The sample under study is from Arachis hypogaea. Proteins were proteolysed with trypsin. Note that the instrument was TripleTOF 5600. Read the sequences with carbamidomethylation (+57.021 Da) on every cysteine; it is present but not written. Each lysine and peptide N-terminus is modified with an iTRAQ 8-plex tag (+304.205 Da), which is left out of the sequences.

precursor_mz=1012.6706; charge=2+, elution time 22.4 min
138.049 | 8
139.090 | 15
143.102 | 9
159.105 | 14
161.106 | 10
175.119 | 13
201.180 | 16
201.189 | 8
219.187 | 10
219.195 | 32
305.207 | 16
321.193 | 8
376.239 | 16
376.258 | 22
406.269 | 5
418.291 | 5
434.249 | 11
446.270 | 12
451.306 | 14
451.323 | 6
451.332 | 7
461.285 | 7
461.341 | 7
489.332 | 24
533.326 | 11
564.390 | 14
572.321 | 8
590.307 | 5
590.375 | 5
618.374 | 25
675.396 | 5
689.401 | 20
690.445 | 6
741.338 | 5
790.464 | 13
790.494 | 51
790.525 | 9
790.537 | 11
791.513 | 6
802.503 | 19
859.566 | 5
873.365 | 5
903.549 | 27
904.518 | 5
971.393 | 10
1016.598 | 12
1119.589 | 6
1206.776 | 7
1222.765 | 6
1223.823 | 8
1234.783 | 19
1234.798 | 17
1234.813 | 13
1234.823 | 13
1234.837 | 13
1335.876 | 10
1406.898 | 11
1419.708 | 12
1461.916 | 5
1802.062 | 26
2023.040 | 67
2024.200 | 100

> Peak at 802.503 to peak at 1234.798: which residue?
Peak-to-peak difference 432.295; matches lysine (K) with an iTRAQ 8-plex tag, residue mass 432.300.

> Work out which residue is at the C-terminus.
Lysine [K].

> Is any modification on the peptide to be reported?
Negative.

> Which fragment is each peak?
- y1 +K, 451.32
- y4 +PEL, 790.49
- y6 +LK, 1335.88
- y7 +A, 1406.90
- b2 +AL, 489.33
- b3 +E, 618.37
- b4 +A, 689.40
- b5 +L, 802.50
- b6 +K, 1234.80
- a2, 461.34
- a3, 590.38

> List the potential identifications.
ALEALKPELK [0.99]

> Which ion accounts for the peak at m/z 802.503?
Ion: b5. m/z: 802.503. Corresponds to the first 5 residues (ALEAL), charge 1+.

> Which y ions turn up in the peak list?
y1, y4, y6 and y7.

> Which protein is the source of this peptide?
malate dehydrogenase (Ahy_A10g051204, A0A445BC02), residues 387 to 396; number of other genes with the same peptide: 2.